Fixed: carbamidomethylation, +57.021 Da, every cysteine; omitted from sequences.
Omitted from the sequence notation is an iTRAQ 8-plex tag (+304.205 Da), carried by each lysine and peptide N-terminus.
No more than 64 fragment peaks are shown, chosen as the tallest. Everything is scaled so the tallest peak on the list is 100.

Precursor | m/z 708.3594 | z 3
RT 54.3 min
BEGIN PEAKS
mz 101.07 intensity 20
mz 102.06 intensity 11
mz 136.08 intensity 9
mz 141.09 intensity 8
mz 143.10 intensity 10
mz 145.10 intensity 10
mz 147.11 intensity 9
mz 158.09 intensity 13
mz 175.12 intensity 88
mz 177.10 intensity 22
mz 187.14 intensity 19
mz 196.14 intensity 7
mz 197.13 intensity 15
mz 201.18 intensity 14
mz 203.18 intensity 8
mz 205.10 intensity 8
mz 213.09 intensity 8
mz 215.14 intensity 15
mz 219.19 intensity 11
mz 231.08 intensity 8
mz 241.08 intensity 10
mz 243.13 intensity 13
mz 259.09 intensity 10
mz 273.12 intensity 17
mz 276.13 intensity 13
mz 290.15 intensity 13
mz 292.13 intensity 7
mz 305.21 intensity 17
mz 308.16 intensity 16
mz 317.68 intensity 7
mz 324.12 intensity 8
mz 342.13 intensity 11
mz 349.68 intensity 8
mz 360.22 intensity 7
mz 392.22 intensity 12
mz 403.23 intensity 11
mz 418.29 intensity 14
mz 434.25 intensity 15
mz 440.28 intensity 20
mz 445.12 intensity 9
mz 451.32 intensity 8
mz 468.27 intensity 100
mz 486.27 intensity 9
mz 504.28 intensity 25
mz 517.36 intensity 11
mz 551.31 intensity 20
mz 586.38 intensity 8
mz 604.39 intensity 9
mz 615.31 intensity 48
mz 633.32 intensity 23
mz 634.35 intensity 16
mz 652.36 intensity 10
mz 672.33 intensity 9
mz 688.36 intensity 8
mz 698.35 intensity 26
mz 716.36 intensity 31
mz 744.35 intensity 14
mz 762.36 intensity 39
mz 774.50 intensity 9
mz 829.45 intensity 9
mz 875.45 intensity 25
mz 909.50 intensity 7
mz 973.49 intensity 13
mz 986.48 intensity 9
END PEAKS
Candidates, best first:
  YM[+15.9949]TISGFQIEETIDR: almost certain
Modifications: oxidation on M2 | Mass error: +0.2 ppm | Intensity explained: 75% | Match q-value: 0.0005 | Source protein: Annexin A5 (Anxa5, P14668) | Protein positions: 211-225 | Order taken from the database: S5-G6, F7-Q8
Fragment assignments:
* 101.07 = immonium Q
* 102.06 = immonium E
* 136.08 = immonium Y
* 158.09 = y1-NH3
* 175.12 = y1
* 177.10 = int GF-CO
* 187.14 = int TI-CO
* 197.13 = int TI-H2O
* 205.10 = int GF
* 215.14 = int TI
* 241.08 = int EE-H2O
* 243.13 = int IE
* 259.09 = int EE
* 273.12 = y2-NH3
* 276.13 = int FQ
* 290.15 = y2
* 292.13 = int SGF
* 305.21 = tag ion
* 308.16 = y5-H2O 2+
* 403.23 = y3
* 440.28 = a1
* 468.27 = b1
* 486.27 = y4-H2O
* 504.28 = y4
* 551.31 = b2-CH4SO
* 615.31 = b2
* 633.32 = y5
* 652.36 = b3-CH4SO
* 688.36 = a3
* 698.35 = b3-H2O
* 716.36 = b3
* 744.35 = y6-H2O
* 762.36 = y6
* 829.45 = b4
* 875.45 = y7
* 909.50 = b6-CH4SO
* 973.49 = b6
* 986.48 = y8-NH3

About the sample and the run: Species sampled: Rattus rattus. Sample details: material: INS-1E insulinoma cells; strain: INS-1E. The digest was prepared with trypsin. Fragmentation by HCD; spectra measured on LTQ Orbitrap Velos.